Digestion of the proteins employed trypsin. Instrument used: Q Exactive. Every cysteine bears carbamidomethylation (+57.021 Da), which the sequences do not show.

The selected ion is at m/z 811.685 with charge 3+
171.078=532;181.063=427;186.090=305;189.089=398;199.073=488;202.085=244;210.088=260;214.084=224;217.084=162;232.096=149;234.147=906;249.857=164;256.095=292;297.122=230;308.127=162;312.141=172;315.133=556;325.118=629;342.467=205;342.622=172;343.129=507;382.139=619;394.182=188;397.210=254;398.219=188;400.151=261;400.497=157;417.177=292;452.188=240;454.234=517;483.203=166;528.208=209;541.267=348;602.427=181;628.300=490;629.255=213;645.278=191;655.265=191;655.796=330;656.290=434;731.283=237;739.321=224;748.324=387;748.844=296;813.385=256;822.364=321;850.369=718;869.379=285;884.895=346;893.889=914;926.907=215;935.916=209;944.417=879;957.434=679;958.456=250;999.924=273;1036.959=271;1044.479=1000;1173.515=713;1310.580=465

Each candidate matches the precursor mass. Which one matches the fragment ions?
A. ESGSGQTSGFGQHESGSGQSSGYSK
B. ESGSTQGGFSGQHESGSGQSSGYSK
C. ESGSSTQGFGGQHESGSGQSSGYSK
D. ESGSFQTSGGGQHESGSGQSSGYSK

Answer: A, ESGSGQTSGFGQHESGSGQSSGYSK. How many b and y ions does each candidate match? 17 for A, 15 for B, 15 for C and 14 for D.

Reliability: 99%
Interpreted peaks:
- y11, 1044.479
- y18²⁺, 893.889
- y2, 234.147
- y19²⁺, 944.417
- y17²⁺, 850.369
- y12, 1173.515
- y10, 957.434
- y4, 454.234
- b4-H2O, 343.129
- y6, 628.300
- b2-H2O, 199.073
- y13, 1310.580
- a2, 189.089
- y15²⁺, 748.324
- y5, 541.267
- y18-H2O²⁺, 884.895
- y13²⁺, 655.796
- int(GQ), 186.090
- b3-H2O, 256.095
- y20-NH3²⁺, 999.924
- y21²⁺, 1036.959
- b5-H2O, 400.151
- y8, 813.385
- y3, 397.210
- int(GSG), 202.085
- y7-NH3, 739.321
- int(SGS-H2O), 214.084
- b7-H2O, 629.255
- b6-H2O, 528.208
- y19-NH3²⁺, 935.916
- int(SGY), 308.127
- b2, 217.084
- int(SGS), 232.096